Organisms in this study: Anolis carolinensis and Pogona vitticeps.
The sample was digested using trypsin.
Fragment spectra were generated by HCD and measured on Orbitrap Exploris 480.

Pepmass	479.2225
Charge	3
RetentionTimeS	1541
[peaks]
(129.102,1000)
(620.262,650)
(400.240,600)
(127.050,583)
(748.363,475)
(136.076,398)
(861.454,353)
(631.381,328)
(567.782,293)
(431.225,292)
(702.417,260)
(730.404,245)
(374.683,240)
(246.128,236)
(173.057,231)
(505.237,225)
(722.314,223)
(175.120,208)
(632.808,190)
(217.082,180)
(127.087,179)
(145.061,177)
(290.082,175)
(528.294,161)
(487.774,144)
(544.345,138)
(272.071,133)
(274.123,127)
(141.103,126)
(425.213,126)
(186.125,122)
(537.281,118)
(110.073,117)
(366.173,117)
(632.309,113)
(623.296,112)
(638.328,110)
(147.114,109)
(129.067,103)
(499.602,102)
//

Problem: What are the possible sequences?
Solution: GDEC[Carbamidomethyl]ILKDNSER
Match confidence: very strong
Other candidates: n/a

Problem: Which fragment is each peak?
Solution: a2 145.06, b2 173.06, y1 175.12, y6-NH3++ 366.17, y6++ 374.68, y7++ 431.23, y8++ 487.77, y4 505.24, y9++ 567.78, y5 620.26, y10-H2O++ 623.30, y10++ 632.31, y6 748.36, y7 861.45

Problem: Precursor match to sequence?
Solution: The theoretical value, m/z 479.2209, yields a relative error of +3.3 ppm.